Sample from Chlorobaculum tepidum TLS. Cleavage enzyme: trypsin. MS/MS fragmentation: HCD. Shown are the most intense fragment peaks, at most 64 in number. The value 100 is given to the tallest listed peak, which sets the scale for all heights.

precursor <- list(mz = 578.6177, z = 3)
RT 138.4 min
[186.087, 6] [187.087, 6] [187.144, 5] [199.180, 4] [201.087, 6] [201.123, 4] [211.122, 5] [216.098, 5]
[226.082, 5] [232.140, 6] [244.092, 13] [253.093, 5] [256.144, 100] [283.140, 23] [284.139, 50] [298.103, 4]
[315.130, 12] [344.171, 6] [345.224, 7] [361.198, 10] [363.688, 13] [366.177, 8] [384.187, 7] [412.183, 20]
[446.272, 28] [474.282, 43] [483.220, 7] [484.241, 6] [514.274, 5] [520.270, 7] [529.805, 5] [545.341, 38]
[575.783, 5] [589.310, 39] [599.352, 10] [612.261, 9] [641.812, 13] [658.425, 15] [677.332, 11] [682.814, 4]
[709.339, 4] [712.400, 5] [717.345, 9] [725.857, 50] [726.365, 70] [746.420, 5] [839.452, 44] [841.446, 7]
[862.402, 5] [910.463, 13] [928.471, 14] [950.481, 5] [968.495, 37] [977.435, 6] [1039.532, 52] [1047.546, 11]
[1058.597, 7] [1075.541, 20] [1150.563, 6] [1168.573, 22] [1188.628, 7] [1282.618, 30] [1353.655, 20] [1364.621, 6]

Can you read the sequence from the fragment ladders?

Charge 3+ and m/z 578.6177 put the neutral mass of the precursor at 1732.831 Da.

Series: y; read from: C-terminus; start: water plus a proton (19.018):
y2 361.198: +342.180 = a gap (could be R + W, in either order)
y3 474.282: +113.084 = L/I
y4 589.310: +115.028 = D
y5 726.365: +137.055 = H
y6 839.452: +113.087 = L/I
y7 968.495: +129.043 = E
y8 1039.532: +71.037 = A
y9 1168.573: +129.041 = E
y10 1282.618: +114.045 = N
y11 1353.655: +71.037 = A
From the last y ion to the intact peptide (MH+): 380.18 = residues not identified by this step

That gives [380.18 Da]ANEAELHDL[342.180 Da]; these steps do not settle the rest. L stands for leucine or isoleucine, which have the same mass.

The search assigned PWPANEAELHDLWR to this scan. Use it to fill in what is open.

The gap of 380.18 is PWP, calculated 380.185.
The gap of 342.180 is WR, calculated 342.180.
The whole peptide comes to 1732.832 Da, against 1732.831 measured.

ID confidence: firm
Peaks accounted for: 361.198 is y2 +WR, 474.282 is y3 +L, 589.310 is y4 +D, 726.365 is y5 +H, 363.688 is y5(2+), 839.452 is y6 +L, 968.495 is y7 +E, 1039.532 is y8 +A, 520.270 is y8(2+), 1168.573 is y9 +E, 1282.618 is y10 +N, 641.812 is y10(2+), 1353.655 is y11 +A, 677.332 is y11(2+), 725.857 is y12(2+) +P, 484.241 is y12(3+), 284.139 is b2 +PW, 344.171 is y2-NH3, 709.339 is y5-NH3, 950.481 is y7-H2O, 1150.563 is y9-H2O, 575.783 is y9-H2O(2+), 717.345 is y12-NH3(2+), 256.144 is a2, 186.087 is AN internal, 201.087 is EA internal, 216.098 is NE-CO internal, 226.082 is NE-H2O internal, 244.092 is NE internal, 253.093 is HD internal, 283.140 is PAN internal, 315.130 is ANE internal, 366.177 is LHD internal, 412.183 is PANE internal, 483.220 is PANEA internal, 612.261 is PANEAE internal